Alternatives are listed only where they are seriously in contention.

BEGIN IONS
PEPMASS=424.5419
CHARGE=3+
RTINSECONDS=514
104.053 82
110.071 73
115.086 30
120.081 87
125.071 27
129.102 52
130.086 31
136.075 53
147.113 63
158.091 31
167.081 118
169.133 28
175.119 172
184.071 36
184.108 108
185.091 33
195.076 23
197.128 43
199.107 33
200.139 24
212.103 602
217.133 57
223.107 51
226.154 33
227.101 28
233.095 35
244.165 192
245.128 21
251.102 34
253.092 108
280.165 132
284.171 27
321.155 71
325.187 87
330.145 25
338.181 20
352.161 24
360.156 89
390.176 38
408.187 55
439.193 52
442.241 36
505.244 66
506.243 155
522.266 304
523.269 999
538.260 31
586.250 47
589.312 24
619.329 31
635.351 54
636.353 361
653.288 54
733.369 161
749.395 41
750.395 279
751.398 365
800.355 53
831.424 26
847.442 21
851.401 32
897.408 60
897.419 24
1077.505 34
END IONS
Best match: MPFDVSVHDPK
Conf.: 90%
PTMs: none
Error: +1.8 ppm
Observed mass: 1270.604 Da
Stretches of unproven order: M1-P2, F3-D9
Annotated peaks:
- 104.053: immonium M
- 110.071: immonium H
- 120.081: immonium F
- 129.102: y1-H2O
- 130.086: y1-NH3
- 147.113: y1
- 226.154: y2-H2O
- 244.165: y2
- 522.266: y9^2

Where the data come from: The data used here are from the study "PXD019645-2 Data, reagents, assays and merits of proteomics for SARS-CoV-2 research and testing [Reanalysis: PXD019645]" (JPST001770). Proteolysis was carried out with trypsin. What were the spectra measured on? Orbitrap Fusion Lumos.